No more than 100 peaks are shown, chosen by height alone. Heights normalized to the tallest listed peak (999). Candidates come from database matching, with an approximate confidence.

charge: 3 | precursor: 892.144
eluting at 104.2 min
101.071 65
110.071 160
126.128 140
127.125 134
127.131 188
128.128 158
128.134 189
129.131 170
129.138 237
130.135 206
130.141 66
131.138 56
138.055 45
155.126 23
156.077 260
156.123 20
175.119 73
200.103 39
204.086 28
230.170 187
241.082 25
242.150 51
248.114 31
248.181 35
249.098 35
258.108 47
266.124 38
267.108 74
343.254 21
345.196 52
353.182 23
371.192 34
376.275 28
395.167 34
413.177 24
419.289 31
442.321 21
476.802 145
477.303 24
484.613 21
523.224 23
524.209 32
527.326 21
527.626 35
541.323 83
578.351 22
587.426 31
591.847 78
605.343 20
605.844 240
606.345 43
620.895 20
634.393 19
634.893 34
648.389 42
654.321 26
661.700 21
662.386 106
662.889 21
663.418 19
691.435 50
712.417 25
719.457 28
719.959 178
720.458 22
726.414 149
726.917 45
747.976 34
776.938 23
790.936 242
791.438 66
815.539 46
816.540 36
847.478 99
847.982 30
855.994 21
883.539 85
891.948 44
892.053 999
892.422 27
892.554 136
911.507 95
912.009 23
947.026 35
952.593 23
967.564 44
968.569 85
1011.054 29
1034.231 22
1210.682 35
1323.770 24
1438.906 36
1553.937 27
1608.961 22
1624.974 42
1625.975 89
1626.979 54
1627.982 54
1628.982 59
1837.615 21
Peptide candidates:
1) (tmt)-K(tmt)LHDEEIQELQAQIQEQH (99%)
PTMs: a TMT 6/10/11-plex tag on the N-terminus and a TMT 6/10/11-plex tag on K1 | Molecular formula: C110[13C]8H190N30[15N]2O38 | Theoretical neutral mass: 2673.4128 Da | Intensity explained: 58% | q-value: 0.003 | Source protein: Vimentin (Vim, P20152) | Precursor neutral mass: 2673.410 Da | Peptide ends: one end was not made by the enzyme | Residues the ladder does not order: L2-H3, I14-Q15, E16-Q17
Peak labels: 156.08: y1 | 790.94: b9(2+) | 605.84: b6(2+) | 129.14: tag reporter | 130.14: tag reporter | 128.13: tag reporter | 127.13: tag reporter | 230.17: cleaved tag | 129.13: tag reporter | 110.07: Imm-H | 128.13: tag reporter | 726.41: b8(2+) | 476.80: b4(2+) | 126.13: tag reporter | 127.13: tag reporter | 662.39: b7(2+) | 847.48: b10(2+) | 911.51: b11(2+) | 541.32: b5(2+) | 267.11: y2-NH3 | 791.44: b9(2+) M+1 | 130.14: tag reporter | 101.07: Imm-Q | 131.14: tag reporter | 242.15: int IQ | 258.11: int QE | 726.92: b8(2+) M+1 | 606.35: b6(2+) M+1 | 200.10: int QA | 266.12: y2-H2O | 947.03: b12(2+) | 1210.68: b6 | 371.19: int EIQ | 395.17: y3-H2O | 524.21: y4-NH3 | 419.29: b3(2+) | 587.43: b1 | 847.98: b10(2+) M+1 | 1011.05: b13(2+) | 654.32: y5 | 477.30: b4(2+) M+1 | 1323.77: b7 | 413.18: y3 | 912.01: b11(2+) M+1 | 523.22: y4-H2O | 353.18: int EIQ-H2O | 952.59: b4 | 662.89: b7(2+) M+1

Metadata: The sample was prepared from Mus musculus. Experimental condition: material: primary lung fibroblasts; tmt channels: control, hypoosmotic, hyperosmotic, low temperature, high temperature (duplicates) mixed in one run. Peptides were generated by digestion with trypsin. Spectra were recorded on Q Exactive using HCD fragmentation.